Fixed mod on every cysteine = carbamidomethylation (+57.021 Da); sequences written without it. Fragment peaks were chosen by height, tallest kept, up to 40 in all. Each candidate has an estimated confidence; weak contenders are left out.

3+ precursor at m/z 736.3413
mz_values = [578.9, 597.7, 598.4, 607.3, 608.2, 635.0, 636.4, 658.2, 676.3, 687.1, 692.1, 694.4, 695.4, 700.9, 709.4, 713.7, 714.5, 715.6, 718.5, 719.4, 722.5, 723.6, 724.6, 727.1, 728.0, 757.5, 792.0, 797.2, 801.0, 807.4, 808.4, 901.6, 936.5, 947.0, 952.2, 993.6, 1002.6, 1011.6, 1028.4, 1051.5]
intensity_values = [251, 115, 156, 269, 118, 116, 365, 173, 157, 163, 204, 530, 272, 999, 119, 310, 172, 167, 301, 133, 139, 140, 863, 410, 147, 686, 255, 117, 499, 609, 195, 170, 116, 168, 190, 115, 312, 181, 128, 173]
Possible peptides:
- NAEAERDELQDELSSNTTGK [secure]
Mods: none; Theoretical neutral mass: 2205.9986 Da; Explained intensity: 61%; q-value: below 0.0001; Observed mass: 2206.002 Da; Order not fixed by the main ion series: N1-E3, A4-L9, S15-N16, G19-K20
Annotation: 700.9 b12(2+) | 757.5 b13(2+) | 807.4 y8 | 694.4 y7 | 801.0 b14(2+) | 636.4 b11(2+) | 1002.6 b18(2+) | 695.4 y7 13C | 607.3 y6 | 578.9 b10(2+) | 808.4 y8 13C | 952.2 b17(2+) | 1011.6 y18(2+) or b9-NH3 | 1051.5 y10 | 901.6 b16(2+) | 947.0 y17(2+) | 676.3 y7-H2O | 1028.4 b9 | 608.2 y6 13C | 936.5 y9 | 993.6 b18-H2O(2+)

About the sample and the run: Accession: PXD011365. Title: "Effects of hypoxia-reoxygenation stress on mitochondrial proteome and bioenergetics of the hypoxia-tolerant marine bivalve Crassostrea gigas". Sample origin: Magallana gigas. Conditions of this sample: material: gill mitochondria; extract: phosphoprotein-enriched mitochondrial proteins. Protein cleavage by trypsin. Fragment tolerance: 0.5 m/z.